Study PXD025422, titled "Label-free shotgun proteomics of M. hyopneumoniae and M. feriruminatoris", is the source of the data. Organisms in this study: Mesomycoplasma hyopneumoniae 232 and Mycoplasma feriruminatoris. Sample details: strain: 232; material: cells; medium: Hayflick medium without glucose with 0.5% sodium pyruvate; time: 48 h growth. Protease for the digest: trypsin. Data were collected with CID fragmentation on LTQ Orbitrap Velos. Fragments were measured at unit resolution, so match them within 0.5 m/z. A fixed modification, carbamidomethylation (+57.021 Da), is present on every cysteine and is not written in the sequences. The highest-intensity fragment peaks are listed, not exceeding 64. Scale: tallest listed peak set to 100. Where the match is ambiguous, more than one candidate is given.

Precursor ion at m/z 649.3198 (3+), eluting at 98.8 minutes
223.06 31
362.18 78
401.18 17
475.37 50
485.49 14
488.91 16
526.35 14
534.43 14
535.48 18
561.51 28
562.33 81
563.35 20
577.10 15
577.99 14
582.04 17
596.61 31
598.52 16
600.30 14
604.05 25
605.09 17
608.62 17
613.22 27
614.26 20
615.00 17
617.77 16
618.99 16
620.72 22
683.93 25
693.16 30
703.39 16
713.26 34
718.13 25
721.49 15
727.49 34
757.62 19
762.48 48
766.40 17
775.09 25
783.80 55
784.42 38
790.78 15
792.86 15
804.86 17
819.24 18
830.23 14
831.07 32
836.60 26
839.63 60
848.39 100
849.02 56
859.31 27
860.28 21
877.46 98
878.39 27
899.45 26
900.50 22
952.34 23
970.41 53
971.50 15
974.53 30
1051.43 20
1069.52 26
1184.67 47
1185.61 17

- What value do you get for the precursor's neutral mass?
  1944.938 Da, the result of (m/z minus 1.00728) times 3.

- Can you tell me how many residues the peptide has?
  The peptide is 18 residues long.

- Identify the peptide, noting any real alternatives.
  SYSFDLADAVDLSSLSQK - near certain, 99%

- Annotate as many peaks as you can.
  362.18 (y3), 475.37 (y4), 562.33 (y5), 762.48 (y7), 877.46 (y8), 488.91 (y9++), 582.04 (y11++), 804.86 (y15++), 848.39 (y16++), 600.30 (b5), 713.26 (b6), 784.42 (b7), 899.45 (b8), 970.41 (b9), 1069.52 (b10), 535.48 (b10++), 1184.67 (b11), 693.16 (b13++), 792.86 (b15++), 836.60 (b16++), 766.40 (b7-H2O), 526.35 (b10-H2O++), 683.93 (b13-H2O++), 727.49 (b14-H2O++), 783.80 (b15-H2O++), 223.06 (a2), 563.35 (y5 isotope), 878.39 (y8 isotope), 971.50 (b9 isotope), 1185.61 (b11 isotope)

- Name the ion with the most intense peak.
  m/z 848.39, ion y16++, the last 16 residues (SFDLADAVDLSSLSQK), charge 2+.

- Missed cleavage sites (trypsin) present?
  Zero.